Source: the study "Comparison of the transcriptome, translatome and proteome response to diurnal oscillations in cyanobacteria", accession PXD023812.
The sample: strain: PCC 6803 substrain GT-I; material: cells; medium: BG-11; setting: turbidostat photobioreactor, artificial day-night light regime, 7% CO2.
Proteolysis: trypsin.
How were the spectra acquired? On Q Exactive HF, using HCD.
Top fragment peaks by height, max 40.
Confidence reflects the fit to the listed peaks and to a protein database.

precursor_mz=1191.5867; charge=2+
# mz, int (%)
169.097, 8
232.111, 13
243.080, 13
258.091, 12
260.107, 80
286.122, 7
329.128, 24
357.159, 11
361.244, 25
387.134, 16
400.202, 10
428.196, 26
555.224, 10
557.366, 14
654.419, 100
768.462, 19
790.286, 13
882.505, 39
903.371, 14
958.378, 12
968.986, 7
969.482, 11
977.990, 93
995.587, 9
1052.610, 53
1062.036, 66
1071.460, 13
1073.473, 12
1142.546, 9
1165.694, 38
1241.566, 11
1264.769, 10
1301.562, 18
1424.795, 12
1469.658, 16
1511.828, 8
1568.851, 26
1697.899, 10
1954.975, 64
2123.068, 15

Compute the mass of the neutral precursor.
Mass (neutral) 2381.159 Da, computed as (m/z − 1.00728) × 2.

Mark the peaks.
361.244 (y3 +TIK) | 557.366 (y5 +PV) | 654.419 (y6 +P) | 768.462 (y7 +N) | 882.505 (y8 +N) | 995.587 (y9 +I) | 1052.610 (y10 +G) | 1165.694 (y11 +L) | 1264.769 (y12 +V) | 1424.795 (y13 +C(cam)) | 1511.828 (y14 +S) | 1568.851 (y15 +G) | 1697.899 (y16 +E) | 1954.975 (y18 +PC(cam)) | 977.990 (y18²⁺) | 2123.068 (y20 +PA) | 1062.036 (y20²⁺) | 260.107 (b2 +VC(cam)) | 357.159 (b3 +P) | 428.196 (b4 +A) | 958.378 (b9) | 968.986 (y18-H2O²⁺) | 969.482 (y18-NH3²⁺) | 232.111 (a2) | 400.202 (a4) | 169.097 (int PA) | 258.091 (int C(cam)P) | 329.128 (int C(cam)PA) | 387.134 (int PC(cam)E) | 555.224 (int PAPC(cam)E)

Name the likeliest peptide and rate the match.
VC(cam)PAPC(cam)EGSC(cam)VLGINNPPVTIK
P(correct): 0.99

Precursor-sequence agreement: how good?
Calculation gives m/z 1191.5844, hence an error of +2.0 ppm.